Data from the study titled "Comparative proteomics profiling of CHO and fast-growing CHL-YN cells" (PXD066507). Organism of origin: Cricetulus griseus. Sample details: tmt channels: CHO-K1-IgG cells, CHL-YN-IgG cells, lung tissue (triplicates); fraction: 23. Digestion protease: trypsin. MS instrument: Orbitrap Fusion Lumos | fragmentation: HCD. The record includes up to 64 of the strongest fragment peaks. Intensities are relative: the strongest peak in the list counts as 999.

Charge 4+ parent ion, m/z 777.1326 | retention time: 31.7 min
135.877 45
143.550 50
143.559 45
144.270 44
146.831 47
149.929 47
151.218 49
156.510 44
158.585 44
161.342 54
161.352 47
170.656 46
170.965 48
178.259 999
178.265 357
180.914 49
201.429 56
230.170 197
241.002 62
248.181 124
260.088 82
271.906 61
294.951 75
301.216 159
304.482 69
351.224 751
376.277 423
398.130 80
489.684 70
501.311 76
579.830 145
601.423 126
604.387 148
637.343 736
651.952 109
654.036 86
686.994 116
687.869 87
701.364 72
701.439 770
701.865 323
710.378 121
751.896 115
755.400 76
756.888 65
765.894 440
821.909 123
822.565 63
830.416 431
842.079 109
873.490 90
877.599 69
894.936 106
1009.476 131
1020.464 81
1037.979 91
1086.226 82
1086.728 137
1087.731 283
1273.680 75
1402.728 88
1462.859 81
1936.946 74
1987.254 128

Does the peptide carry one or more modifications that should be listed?
Yes, a TMT 6/10/11-plex tag on the N-terminus, a TMT 6/10/11-plex tag on K2, succinylation on K21 and a TMT 6/10/11-plex tag on K22.

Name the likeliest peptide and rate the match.
(+229.16)-QK(+229.16)ANEEDEQEEGGDGASGDPK(+100.02)K(+229.16) (confidence 90%)

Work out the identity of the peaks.
230.170 is intact tag, 260.088 is int(SGD), 351.224 is y3++, 376.277 is y1+, 579.830 is b6++, 604.387 is y2+, 637.343 is b7++, 701.439 is y3+, 701.865 is b8++, 756.888 is b9-H2O++, 765.894 is b9++, 821.909 is b10-NH3++, 830.416 is b10++, 873.490 is y5+, 894.936 is b11++, 1009.476 is b14++, 1037.979 is b15++, 1273.680 is b7+, 1402.728 is b8+

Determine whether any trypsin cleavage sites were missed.
The count is 1, after K2.

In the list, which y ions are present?
y1, y2, y3 and y5.

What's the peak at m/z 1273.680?
That's b7+ at m/z 1273.680, in other words the first 7 residues (QKANEED), charge 1+.

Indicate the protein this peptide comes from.
Heat-and acid-stable phosphoprotein (H671_4g11474, A0A061I927), residues 52 to 73 (other genes whose proteins hold it: 1).